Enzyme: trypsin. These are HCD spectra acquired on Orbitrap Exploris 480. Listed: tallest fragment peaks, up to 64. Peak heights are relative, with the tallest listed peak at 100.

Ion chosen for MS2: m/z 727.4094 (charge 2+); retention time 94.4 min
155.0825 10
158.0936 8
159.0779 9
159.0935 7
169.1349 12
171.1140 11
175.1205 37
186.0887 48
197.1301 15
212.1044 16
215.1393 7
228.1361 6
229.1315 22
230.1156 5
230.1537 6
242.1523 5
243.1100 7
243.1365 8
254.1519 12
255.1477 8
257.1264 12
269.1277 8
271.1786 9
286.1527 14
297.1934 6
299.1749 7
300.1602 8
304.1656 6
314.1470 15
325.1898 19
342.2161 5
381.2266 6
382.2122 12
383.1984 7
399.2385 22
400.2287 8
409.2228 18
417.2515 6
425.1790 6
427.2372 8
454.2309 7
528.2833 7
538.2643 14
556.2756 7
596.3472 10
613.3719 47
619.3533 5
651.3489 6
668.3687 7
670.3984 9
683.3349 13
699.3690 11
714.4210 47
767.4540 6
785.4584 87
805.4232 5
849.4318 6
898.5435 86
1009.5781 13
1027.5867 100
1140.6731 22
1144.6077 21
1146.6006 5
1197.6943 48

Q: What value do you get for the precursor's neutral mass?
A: 1452.804 Da = 2 × (m/z − 1.00728).

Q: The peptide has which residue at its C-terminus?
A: It is arginine (R).

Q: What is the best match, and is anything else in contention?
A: GAGAGLELATPVLER
ID confidence: 99%

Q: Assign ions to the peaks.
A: 175.1205 = y1, 304.1656 = y2, 417.2515 = y3, 613.3719 = y5, 714.4210 = y6, 785.4584 = y7, 898.5435 = y8, 1027.5867 = y9, 1140.6731 = y10, 1197.6943 = y11, 186.0887 = b3, 257.1264 = b4, 314.1470 = b5, 427.2372 = b6, 556.2756 = b7, 286.1527 = y2-H2O, 399.2385 = y3-H2O, 596.3472 = y5-NH3, 767.4540 = y7-H2O, 1009.5781 = y9-H2O, 409.2228 = b6-H2O, 538.2643 = b7-H2O, 651.3489 = b8-H2O, 158.0936 = a3, 229.1315 = a4, 528.2833 = a7, 169.1349 = internal PV-CO, 171.1140 = internal GL, 197.1301 = internal PV, 215.1393 = internal LE-CO, 242.1523 = internal AGL, 243.1365 = internal LE, 299.1749 = internal GAGL, 300.1602 = internal GLE

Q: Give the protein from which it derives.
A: TLDc domain-containing protein (A0A8R2HMR4), residues 238 to 252 (not unique: other genes encoding it, 2).

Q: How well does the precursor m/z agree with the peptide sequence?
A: Computed m/z 727.4041, giving +7.3 ppm error.

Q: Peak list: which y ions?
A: y1, y2, y3, y5, y6, y7, y8, y9, y10 and y11.